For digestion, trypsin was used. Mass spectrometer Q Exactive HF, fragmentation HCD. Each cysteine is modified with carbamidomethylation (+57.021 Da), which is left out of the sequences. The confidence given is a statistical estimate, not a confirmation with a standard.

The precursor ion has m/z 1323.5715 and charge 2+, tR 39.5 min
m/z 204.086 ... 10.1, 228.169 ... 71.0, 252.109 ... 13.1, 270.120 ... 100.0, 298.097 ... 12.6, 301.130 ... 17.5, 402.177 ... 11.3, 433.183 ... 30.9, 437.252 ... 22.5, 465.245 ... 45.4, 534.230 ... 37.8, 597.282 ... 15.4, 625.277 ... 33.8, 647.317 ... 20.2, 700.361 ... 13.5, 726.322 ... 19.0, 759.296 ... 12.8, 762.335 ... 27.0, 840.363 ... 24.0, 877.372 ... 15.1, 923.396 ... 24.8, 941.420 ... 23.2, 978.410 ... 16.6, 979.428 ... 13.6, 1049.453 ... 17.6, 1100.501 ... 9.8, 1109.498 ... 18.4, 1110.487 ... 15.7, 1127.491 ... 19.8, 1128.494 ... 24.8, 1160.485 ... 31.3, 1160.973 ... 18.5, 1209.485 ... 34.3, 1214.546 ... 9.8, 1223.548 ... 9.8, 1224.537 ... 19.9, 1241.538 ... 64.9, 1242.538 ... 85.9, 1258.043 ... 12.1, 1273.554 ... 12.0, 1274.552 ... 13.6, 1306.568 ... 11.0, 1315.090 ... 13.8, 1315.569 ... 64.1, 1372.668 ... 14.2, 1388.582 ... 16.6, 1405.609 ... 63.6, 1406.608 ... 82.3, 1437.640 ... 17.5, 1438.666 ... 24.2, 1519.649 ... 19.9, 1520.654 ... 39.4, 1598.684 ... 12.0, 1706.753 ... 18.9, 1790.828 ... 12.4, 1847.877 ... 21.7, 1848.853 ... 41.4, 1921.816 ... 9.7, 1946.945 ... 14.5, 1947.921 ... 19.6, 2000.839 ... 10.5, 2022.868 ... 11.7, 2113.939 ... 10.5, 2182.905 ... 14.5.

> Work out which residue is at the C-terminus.
The residue is asparagine (N).

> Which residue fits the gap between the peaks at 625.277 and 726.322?
Here the gap is 101.045, a match for threonine (T) with its residue mass of 101.048.

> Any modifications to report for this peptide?
None.

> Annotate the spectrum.
252.109 is y2-H2O, 270.120 is y2, 298.097 is internal-HC, 301.130 is internal-WN, 402.177 is internal-NTW, 433.183 is y3, 437.252 is a4, 465.245 is b4, 534.230 is y4, 597.282 is a5, 625.277 is b5, 647.317 is y5, 726.322 is b6, 762.335 is y6, 840.363 is b7, 877.372 is y7, 923.396 is b8-H2O, 941.420 is b8, 978.410 is y8, 1049.453 is y9, 1109.498 is b9-H2O, 1127.491 is b9, 1128.494 is b9 13C, 1209.485 is y10, 1241.538 is b10, 1242.538 is b10 13C, 1388.582 is y12-NH3, 1405.609 is y12, 1406.608 is y12 13C, 1437.640 is b12, 1519.649 is y13

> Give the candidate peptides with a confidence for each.
DVLHCTNTWNPVCATDDITYHN
Confidence in the match: 99%

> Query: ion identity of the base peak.
The peak at m/z 270.120 is assigned to y2, which represents the last 2 residues (HN), charge 1+.

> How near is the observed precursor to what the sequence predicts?
The error is +0.4 ppm, given a calculated m/z of 1323.5710.

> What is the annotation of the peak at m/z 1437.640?
You are looking at b12 at m/z 1437.640, which corresponds to the first 12 residues (DVLHCTNTWNPV), charge 1+.

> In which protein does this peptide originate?
Kazal-like domain-containing protein (LOC106781590, A0A3Q2I1A3), residues 124 to 145.